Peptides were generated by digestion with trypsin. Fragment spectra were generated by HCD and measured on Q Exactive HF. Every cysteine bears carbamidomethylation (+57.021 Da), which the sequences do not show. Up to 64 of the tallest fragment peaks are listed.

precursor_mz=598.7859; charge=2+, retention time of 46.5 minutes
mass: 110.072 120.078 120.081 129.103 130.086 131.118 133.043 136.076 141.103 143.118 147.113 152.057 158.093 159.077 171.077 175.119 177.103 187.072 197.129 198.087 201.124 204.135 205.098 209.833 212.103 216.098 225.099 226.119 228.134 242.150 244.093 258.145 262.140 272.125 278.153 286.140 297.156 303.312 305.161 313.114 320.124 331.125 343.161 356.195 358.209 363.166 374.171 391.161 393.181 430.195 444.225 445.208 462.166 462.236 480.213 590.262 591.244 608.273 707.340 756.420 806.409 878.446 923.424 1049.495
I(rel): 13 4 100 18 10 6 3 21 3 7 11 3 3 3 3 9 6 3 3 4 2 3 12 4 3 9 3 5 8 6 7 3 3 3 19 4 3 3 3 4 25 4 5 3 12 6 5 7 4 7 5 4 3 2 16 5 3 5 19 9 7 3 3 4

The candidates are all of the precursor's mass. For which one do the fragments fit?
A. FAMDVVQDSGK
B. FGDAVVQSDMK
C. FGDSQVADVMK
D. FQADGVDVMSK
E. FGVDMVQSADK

B

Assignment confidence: near certain
Annotation:
120.081: F immonium
129.103: y1-H2O+
130.086: y1-NH3+
147.113: y1+
159.077: internal DA-CO
177.103: a2+
187.072: internal DA
198.087: internal QS-H2O
205.098: b2+
216.098: internal QS
228.134: internal VQ
244.093: internal GDA
278.153: y2+
286.140: internal DAV
313.114: internal QSD-H2O
320.124: b3+
331.125: internal QSD
343.161: internal GDAV
363.166: a4+
391.161: b4+
393.181: y3+
430.195: internal VQSD
462.166: internal QSDM
480.213: y4+
591.244: y5-NH3+
608.273: y5+
707.340: y6+
806.409: y7+
1049.495: y10+